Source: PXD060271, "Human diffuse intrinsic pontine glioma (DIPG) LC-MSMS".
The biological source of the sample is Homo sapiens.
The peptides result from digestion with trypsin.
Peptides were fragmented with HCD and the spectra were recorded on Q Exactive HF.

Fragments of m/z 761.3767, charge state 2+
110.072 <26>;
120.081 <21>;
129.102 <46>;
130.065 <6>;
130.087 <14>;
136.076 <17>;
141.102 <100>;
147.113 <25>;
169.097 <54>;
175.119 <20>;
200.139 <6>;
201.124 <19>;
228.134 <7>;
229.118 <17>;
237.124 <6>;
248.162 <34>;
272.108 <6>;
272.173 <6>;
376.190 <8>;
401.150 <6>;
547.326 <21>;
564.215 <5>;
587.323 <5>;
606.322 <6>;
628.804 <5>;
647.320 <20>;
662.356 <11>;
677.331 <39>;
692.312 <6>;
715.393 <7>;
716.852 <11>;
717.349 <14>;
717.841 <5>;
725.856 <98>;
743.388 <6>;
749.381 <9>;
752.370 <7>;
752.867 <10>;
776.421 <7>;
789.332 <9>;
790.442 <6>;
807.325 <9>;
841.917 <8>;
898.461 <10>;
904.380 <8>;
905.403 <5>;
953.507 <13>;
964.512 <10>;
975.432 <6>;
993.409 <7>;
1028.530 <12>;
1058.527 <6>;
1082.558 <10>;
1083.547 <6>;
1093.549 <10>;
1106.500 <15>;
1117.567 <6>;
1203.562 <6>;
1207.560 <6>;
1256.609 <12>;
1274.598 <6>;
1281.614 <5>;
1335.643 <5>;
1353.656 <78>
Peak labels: a2 (141.102), y11++ (725.856), y10 (1353.656), b2 (169.097), y1-H2O (129.102), y10++ (677.331), y2 (248.162), y1 (147.113), y4 (547.326), imm Y (136.076), y11-NH3++ (717.349), y1-NH3 (130.087), y7 (953.507), y9 (1256.609), y5 (662.356), y11-H2O++ (716.852), parent-NH3++ (752.867), y8 (1082.558), parent-H2O++ (752.370), internal PC(pam)EYK (692.312), b10 (1274.598), y6 (790.442), b8 (975.432), internal PC(pam)E (401.150), internal PC(pam) (272.108), internal PC(pam)EY (564.215), y9++ (628.804), y10-H2O (1335.643)
Putative IDs: {"APPC(pam)EYKDWLTK": 0.99}
Precursor error: +3.6 ppm
Protein match: DNA-dependent protein kinase catalytic subunit (PRKDC, P78527)
Organism: Homo sapiens
Neutral mass: 1520.739 Da